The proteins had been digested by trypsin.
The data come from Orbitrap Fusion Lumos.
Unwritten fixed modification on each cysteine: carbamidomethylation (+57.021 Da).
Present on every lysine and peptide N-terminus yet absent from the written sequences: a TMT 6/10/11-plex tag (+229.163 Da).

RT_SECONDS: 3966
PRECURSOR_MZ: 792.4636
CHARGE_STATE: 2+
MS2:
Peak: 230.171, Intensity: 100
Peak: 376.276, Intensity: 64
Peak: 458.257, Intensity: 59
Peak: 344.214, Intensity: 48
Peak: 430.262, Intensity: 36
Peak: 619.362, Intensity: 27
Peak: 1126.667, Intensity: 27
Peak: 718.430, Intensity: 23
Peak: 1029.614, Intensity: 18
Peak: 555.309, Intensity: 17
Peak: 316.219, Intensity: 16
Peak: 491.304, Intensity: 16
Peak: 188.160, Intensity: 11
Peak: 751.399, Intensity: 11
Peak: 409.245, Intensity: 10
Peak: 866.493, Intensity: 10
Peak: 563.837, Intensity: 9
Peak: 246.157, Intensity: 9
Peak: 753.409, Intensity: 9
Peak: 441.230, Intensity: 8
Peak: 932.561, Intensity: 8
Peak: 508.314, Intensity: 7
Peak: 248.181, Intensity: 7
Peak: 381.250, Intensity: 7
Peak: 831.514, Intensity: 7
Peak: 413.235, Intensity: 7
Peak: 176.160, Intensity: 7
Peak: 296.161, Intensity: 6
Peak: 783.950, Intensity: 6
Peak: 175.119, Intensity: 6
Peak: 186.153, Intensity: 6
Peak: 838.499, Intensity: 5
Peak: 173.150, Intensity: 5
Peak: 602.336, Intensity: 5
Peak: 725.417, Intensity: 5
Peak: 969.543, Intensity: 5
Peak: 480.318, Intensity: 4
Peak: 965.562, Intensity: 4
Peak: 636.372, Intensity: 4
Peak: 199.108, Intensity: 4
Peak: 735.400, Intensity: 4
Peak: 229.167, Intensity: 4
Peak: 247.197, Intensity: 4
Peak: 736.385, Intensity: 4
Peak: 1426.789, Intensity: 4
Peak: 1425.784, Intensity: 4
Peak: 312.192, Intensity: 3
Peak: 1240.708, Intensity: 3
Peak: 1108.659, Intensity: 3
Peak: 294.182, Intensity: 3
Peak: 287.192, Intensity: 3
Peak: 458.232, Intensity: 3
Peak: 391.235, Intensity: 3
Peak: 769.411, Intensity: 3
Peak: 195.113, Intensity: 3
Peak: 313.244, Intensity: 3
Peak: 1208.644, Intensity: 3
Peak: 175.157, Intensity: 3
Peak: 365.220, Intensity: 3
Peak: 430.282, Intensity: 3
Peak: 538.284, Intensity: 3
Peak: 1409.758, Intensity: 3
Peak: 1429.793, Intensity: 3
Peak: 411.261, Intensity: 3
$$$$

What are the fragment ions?
int. PP	195.113
int. PT	199.108
intact tag	230.171
int. PTI-H2O	294.182
int. PPT	296.161
int. PTI	312.192
a_1+	316.219
b_1+	344.214
y_1+	376.276
int. PPTI	409.245
int. PTIV	411.261
a_2+	430.262
b_2-NH3+	441.230
b_2+	458.257
y_2+	491.304
int. PPTIV	508.314
b_3-NH3+	538.284
b_3+	555.309
y_8++	563.837
y_3-NH3+	602.336
y_3+	619.362
int. PPTIVQ	636.372
y_4+	718.430
a_5+	725.417
b_5-H2O+	735.400
b_5-NH3+	736.385
b_5+	753.409
precursor-NH3++	783.950
y_5+	831.514
a_6+	838.499
b_6+	866.493
y_6+	932.561
b_7+	965.562
y_7+	1029.614
y_8-H2O+	1108.659
y_8+	1126.667
b_9+	1208.644
y_9+	1240.708

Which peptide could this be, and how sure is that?
1) NNPPTIVQDK: confident

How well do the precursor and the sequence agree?
Calc. m/z 792.4615, error +2.6 ppm.